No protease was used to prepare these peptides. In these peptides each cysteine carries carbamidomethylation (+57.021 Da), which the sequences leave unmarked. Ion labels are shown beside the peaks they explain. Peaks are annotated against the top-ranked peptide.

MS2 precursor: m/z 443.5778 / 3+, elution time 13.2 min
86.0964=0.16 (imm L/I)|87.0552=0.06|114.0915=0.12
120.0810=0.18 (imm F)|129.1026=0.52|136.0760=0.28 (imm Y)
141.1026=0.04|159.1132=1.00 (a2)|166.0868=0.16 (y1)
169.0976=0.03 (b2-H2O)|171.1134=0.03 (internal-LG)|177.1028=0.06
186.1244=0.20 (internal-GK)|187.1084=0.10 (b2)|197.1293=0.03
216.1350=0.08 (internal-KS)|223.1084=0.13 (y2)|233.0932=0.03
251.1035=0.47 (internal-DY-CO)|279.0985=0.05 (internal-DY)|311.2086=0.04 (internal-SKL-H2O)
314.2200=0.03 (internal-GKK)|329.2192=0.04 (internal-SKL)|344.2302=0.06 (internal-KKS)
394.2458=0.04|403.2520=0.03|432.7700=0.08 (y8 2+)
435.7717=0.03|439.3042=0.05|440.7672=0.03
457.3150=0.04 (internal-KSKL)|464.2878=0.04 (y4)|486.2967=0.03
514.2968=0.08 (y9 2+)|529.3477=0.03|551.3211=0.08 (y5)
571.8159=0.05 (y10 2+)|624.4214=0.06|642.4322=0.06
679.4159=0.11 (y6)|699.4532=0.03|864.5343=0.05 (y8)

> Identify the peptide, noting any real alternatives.
SVDYGKKSKLGF (99%)

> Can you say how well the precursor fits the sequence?
The calculated m/z is 443.5785, so the error is -1.5 ppm.

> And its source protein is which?
Tubulin alpha chain (11415454, G7JFB0, Medicago truncatula), residues 158 to 169; the same sequence is also encoded elsewhere (other genes: 5).

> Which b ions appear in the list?
b2.